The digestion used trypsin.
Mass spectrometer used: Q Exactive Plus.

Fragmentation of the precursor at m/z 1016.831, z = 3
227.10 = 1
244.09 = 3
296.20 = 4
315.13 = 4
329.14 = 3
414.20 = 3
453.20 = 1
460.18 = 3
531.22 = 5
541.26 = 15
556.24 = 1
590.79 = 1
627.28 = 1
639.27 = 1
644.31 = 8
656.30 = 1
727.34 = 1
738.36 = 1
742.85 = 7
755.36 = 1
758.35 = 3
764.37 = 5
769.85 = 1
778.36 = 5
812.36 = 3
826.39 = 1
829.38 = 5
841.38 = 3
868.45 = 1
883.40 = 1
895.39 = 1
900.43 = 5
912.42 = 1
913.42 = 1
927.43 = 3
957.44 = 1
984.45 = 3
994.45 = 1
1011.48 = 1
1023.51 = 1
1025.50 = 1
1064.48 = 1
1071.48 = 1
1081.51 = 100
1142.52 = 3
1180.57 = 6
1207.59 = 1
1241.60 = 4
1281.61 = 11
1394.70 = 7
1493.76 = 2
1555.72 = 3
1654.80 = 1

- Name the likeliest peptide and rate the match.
  AQEMAINAAGNAVNEAVITVPGYFNQAER, 0.99

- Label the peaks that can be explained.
  244.09 int NE, 315.13 int NEA, 329.14 b3, 414.20 int AVNE, 460.18 b4, 531.22 b5, 541.26 y9(2+), 590.79 y10(2+), 627.28 b6-NH3, 644.31 b6, 758.35 b7, 764.37 y6, 812.36 b8-NH3, 829.38 b8, 883.40 b9-NH3, 900.43 b9, 927.43 y7, 957.44 b10, 984.45 y8, 1064.48 y9-NH3, 1071.48 b11, 1081.51 y9, 1142.52 b12, 1180.57 y10, 1241.60 b13, 1281.61 y11, 1394.70 y12, 1493.76 y13, 1555.72 b16, 1654.80 b17

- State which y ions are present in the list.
  y6, y7, y8, y9, y10, y11, y12 and y13.